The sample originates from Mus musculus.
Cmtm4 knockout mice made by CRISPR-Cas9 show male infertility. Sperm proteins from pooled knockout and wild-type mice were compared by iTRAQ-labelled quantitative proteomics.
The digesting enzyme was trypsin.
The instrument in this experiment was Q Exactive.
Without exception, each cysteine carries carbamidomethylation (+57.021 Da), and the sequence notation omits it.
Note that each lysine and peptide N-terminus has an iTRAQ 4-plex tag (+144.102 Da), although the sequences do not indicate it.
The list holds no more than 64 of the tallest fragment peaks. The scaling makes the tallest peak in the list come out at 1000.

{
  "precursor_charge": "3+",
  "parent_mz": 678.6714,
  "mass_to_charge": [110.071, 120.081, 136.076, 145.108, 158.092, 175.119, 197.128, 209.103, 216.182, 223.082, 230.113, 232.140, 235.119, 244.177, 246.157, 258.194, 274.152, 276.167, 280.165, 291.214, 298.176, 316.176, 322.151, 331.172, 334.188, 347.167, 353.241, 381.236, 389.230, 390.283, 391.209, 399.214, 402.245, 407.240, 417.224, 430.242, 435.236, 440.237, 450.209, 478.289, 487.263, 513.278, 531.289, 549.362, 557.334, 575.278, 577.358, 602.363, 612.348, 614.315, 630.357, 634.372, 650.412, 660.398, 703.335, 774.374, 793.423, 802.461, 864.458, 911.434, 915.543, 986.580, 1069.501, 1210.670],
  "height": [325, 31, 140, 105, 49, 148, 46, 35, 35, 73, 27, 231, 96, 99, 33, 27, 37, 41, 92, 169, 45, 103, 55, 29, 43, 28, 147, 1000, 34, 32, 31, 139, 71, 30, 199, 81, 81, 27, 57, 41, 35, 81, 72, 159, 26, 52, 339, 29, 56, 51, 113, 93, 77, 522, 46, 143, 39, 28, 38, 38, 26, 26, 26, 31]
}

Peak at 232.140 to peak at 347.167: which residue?
Gap 115.027: aspartate (D), residue mass 115.027.

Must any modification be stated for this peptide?
No, none to report.

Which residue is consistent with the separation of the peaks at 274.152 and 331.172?
Measured gap 57.020 versus residue mass 57.021: a match to glycine (G).

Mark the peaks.
110.07 immonium H | 136.08 immonium Y | 145.11 intact tag | 158.09 y1-NH3 | 175.12 y1 | 230.11 int(ATG) | 232.14 y2 | 246.16 a1 | 274.15 b1 | 331.17 b2 | 347.17 y3 | 402.25 a3 | 430.24 b3 | 513.28 b4-H2O | 531.29 b4 | 575.28 y5 | 602.36 a5 | 612.35 b5-H2O | 630.36 b5 | 703.34 y6 | 774.37 y7 | 793.42 b6 | 864.46 b7 | 911.43 y8 | 1069.50 y10

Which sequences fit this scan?
1. EGVTVYATGTHAQVEDGR, probability 99%

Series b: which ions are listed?
b1, b2, b3, b4, b5, b6 and b7.

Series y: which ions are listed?
y1, y2, y3, y5, y6, y7, y8 and y10.

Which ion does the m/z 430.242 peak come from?
m/z: 430.242 | Ion: b3 | Description: the first 3 residues (EGV), charge 1+

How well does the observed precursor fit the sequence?
Error in ppm: -0.6 (calculated m/z 678.6718).